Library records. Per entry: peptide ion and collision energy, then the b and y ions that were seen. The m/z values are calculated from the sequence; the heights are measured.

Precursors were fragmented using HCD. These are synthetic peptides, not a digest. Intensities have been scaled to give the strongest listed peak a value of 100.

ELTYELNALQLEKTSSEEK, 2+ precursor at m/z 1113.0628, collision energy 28
[276.155,67] y2+ / [579.262,33] y5+ / [636.288,67] b5+ / [680.310,67] y6+
[808.405,67] y7+ / [934.452,67] b8+ / [937.447,67] y8+ / [941.476,67] y16++
[992.000,100] y17++ / [1050.531,67] y9+ / [1178.590,67] y10+ / [1291.674,67] y11+
[1362.711,33] y12+ / [1476.754,67] y13+

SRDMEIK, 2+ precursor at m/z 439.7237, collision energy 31
[147.113,37] y1+ / [244.140,2] b2+ / [260.197,21] y2+ / [310.129,2] b5++
[359.167,8] b3+ / [490.208,12] b4+ / [520.280,3] y4+ / [619.250,100] b5+
[635.307,3] y5+ / [732.334,15] b6+

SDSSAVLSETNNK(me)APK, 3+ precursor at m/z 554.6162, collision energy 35
[147.113,13] y1+ / [203.066,100] b2+ / [244.166,59] y2+ / [290.098,13] b3+
[315.203,12] y3+ / [393.727,14] y7++ / [457.313,11] y4+ / [458.248,17] y8++
[501.764,62] y9++ / [558.306,80] y10++ / [571.356,13] y5+ / [607.841,50] y11++
[643.359,21] y12++ / [685.399,27] y6+ / [686.875,20] y13++ / [730.391,30] y14++
[786.447,43] y7+ / [787.905,5] y15++ / [915.489,32] y8+ / [1002.521,97] y9+
[1115.605,67] y10+

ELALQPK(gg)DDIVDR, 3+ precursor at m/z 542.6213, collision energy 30
[175.119,5] y1+ / [243.134,4] b2+ / [290.146,3] y2+ / [314.171,3] b3+
[389.214,11] y3+ / [487.749,3] y7++ / [502.298,6] y4+ / [536.275,100] y8++
[600.304,2] y9++ / [617.325,6] y5+ / [656.846,1] y10++ / [692.365,2] y11++
[732.352,12] y6+ / [974.490,2] y7+ / [1071.543,13] y8+

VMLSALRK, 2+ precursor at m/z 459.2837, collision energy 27
[147.113,2] y1+ / [231.116,48] b2+ / [287.687,2] y5++ / [303.214,2] y2+
[344.229,24] y6++ / [409.749,29] y7++ / [416.298,4] y3+ / [487.335,11] y4+
[574.367,55] y5+ / [687.451,100] y6+ / [771.455,2] b7+ / [818.492,16] y7+

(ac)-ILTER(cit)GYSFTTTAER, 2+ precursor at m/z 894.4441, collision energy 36
[175.119,21] y1+ / [269.186,33] b2+ / [304.162,3] y2+ / [370.234,12] b3+
[375.199,12] y3+ / [476.246,9] y4+ / [577.294,15] y5+ / [678.342,27] y6+
[825.410,27] y7+ / [912.442,66] y8+ / [1075.505,30] y9+ / [1132.527,100] y10+
[1289.612,4] y11+

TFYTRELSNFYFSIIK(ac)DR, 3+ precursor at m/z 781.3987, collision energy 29
[175.119,14] y1+ / [249.123,16] b2+ / [287.171,3] y4++ / [290.146,9] y2+
[343.713,1] y5++ / [412.187,2] b3+ / [456.235,1] b7++ / [460.251,33] y3+
[460.764,3] y7++ / [556.772,10] b9++ / [573.336,83] y4+ / [630.306,25] b10++
[669.336,2] b5+ / [686.420,36] y5+ / [711.838,3] b11++ / [773.452,100] y6+
[798.378,4] b6+ / [911.462,12] b7+ / [920.520,88] y7+ / [966.005,6] y15++
[998.494,9] b8+ / [1047.536,31] y16++ / [1083.583,28] y8+ / [1112.537,34] b9+
[1230.652,4] y9+ / [1259.605,41] b10+ / [1422.669,15] b11+

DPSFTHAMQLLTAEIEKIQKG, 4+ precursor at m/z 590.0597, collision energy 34
[204.134,67] y2+ / [213.087,66] b2+ / [300.119,28] b3+ / [332.193,15] y3+
[343.151,21] b6++ / [408.253,25] y7++ / [445.277,25] y4+ / [472.774,28] y8++
[508.219,41] b9++ / [508.293,36] y9++ / [558.817,100] y10++ / [564.761,30] b10++
[573.372,34] y5+ / [604.001,16] y16+++ / [615.359,66] y11++ / [621.303,10] b11++
[637.684,16] y17+++ / [671.901,41] y12++ / [686.707,20] y18+++ / [702.414,82] y6+
[715.717,54] y19+++ / [735.930,13] y13++ / [801.450,13] y14++ / [815.499,48] y7+
[887.372,16] b8+ / [944.541,48] y8+ / [1015.578,30] y9+ / [1116.626,51] y10+
[1128.514,11] b10+

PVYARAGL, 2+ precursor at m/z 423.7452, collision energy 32
[132.102,2] y1+ / [197.128,12] b2+ / [416.262,2] y4+ / [487.299,12] y5+
[650.362,100] y6+ / [749.430,45] y7+

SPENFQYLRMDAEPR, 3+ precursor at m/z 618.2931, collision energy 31
[175.119,7] y1+ / [185.092,29] b2+ / [272.172,100] y2+ / [314.135,13] b3+
[401.214,1] y3+ / [428.178,7] b4+ / [437.714,7] y7++ / [472.251,25] y4+
[494.256,9] y8++ / [568.280,2] b9++ / [575.246,4] b5+ / [575.787,25] y9++
[587.278,4] y5+ / [639.817,33] y10++ / [691.314,3] b11++ / [703.305,2] b6+
[713.351,40] y11++ / [718.319,8] y6+ / [770.372,81] y12++ / [791.354,3] b13++
[834.894,79] y13++ / [839.880,2] b14++ / [866.368,1] b7+ / [883.420,9] y14++
[979.452,1] b8+

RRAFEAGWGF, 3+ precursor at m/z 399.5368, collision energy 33
[157.108,4] b2++ / [166.086,100] y1+ / [192.627,2] b3++ / [223.108,24] y2+
[266.161,3] b4++ / [330.682,32] b5++ / [366.201,9] b6++ / [394.712,52] b7++
[487.751,17] b8++ / [516.262,24] b9++ / [531.315,3] b4+ / [788.416,22] b7+

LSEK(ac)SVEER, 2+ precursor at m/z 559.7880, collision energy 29
[175.119,10] y1+ / [201.123,16] b2+ / [304.162,21] y2+ / [330.166,2] b3+
[395.209,17] y6++ / [433.204,26] y3+ / [459.730,15] y7++ / [500.271,5] b4+
[503.246,23] y8++ / [532.273,22] y4+ / [619.305,100] y5+ / [789.410,52] y6+
[918.453,49] y7+ / [1005.485,48] y8+

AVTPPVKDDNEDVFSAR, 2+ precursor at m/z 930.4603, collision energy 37
[171.113,52] b2+ / [175.119,17] y1+ / [246.156,5] y2+ / [272.160,9] b3+
[333.188,8] y3+ / [369.213,1] b4+ / [466.266,2] b5+ / [480.257,14] y4+
[579.325,62] y5+ / [648.297,32] y11++ / [694.352,16] y6+ / [697.831,7] y12++
[746.357,34] y13++ / [794.884,100] y14++ / [823.394,8] y7+ / [845.408,3] y15++
[937.437,39] y8+ / [1052.464,37] y9+ / [1167.491,58] y10+ / [1295.586,44] y11+
[1394.655,19] y12+ / [1491.707,52] y13+ / [1588.760,21] y14+ / [1689.808,1] y15+